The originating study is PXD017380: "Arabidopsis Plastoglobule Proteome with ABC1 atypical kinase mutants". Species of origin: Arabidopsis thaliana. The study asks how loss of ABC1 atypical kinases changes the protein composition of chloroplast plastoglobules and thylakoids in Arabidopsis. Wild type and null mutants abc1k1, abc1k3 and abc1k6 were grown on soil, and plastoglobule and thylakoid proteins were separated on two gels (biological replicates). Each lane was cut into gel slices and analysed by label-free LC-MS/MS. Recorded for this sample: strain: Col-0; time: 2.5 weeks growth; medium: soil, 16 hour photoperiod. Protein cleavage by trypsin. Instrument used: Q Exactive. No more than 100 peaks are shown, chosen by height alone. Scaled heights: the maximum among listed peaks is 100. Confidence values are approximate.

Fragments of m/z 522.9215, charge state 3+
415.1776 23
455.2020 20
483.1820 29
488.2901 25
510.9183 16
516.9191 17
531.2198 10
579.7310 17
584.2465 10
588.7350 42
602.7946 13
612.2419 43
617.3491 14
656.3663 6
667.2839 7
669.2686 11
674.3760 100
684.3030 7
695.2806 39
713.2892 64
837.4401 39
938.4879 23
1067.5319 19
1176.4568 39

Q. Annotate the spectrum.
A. p-H2O(3+) at 516.9191; b9-H2O(2+) at 531.2198; b10-H2O(2+) at 588.7350; y10(2+) at 602.7946; b5-NH3 at 612.2419; y5 at 617.3491; y6-H2O at 656.3663; y6 at 674.3760; b6-NH3 at 713.2892; y7 at 837.4401; y8 at 938.4879; y9 at 1067.5319; b10-H2O at 1176.4568

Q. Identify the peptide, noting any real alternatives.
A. QAYHETYGEDLLK
Probability correct: 99%

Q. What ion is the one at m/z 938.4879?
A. The ion y8 gives the peak at m/z 938.4879; it corresponds to the last 8 residues (TYGEDLLK), charge 1+.

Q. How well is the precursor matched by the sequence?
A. The calculated m/z comes out at 522.9193, for an error of +4.1 ppm.

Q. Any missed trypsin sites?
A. Zero.

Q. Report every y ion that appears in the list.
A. y5, y6, y7, y8, y9 and y10.